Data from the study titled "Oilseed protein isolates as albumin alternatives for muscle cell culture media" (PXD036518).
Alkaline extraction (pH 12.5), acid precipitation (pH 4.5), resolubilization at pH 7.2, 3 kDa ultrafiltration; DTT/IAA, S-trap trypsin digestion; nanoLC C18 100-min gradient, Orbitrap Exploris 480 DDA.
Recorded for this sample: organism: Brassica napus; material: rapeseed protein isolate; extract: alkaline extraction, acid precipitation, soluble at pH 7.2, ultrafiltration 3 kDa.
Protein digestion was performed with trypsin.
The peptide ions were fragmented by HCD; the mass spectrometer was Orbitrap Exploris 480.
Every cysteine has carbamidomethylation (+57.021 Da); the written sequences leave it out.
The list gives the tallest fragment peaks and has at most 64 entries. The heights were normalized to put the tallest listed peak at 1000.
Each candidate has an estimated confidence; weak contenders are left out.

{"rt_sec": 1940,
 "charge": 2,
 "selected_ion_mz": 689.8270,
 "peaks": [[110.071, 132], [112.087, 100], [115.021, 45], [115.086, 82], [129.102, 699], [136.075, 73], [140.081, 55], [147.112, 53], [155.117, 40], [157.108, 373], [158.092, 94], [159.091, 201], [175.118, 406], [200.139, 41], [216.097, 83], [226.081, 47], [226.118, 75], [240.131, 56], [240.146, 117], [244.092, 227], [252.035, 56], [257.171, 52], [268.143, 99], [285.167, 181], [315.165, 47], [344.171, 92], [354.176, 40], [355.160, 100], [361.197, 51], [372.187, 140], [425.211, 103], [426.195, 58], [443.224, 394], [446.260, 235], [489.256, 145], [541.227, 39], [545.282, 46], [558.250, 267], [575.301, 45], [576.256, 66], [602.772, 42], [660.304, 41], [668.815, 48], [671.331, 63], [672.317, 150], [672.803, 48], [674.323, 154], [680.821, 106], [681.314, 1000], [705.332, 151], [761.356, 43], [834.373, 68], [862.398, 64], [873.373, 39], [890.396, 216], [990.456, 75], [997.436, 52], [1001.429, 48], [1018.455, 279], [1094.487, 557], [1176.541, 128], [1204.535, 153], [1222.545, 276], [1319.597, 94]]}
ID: RQPYESEQWR - almost certain, 99%
Elemental formula: C60H87N19O19
Theoretical neutral mass: 1377.6426 Da
Share of listed intensity explained: 59%
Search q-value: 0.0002
Peak identities: 112.087 = immonium R-17, 136.075 = immonium Y, 157.108 = y1-18, 158.092 = y1-17, 159.091 = immonium W, 175.118 = y1, 226.118 = int. QP, 257.171 = a2, 268.143 = b2-17, 285.167 = b2, 344.171 = y2-17, 361.197 = y2, 489.256 = y3, 545.282 = b4, 602.772 = b9(2+), 674.323 = b5, 680.821 = p-18(2+), 681.314 = p-17(2+), 705.332 = y5, 761.356 = b6, 834.373 = y6, 862.398 = a7, 873.373 = b7-17, 890.396 = b7, 990.456 = a8, 997.436 = y7, 1001.429 = b8-17, 1018.455 = b8, 1094.487 = y8, 1176.541 = a9, 1204.535 = b9, 1222.545 = y9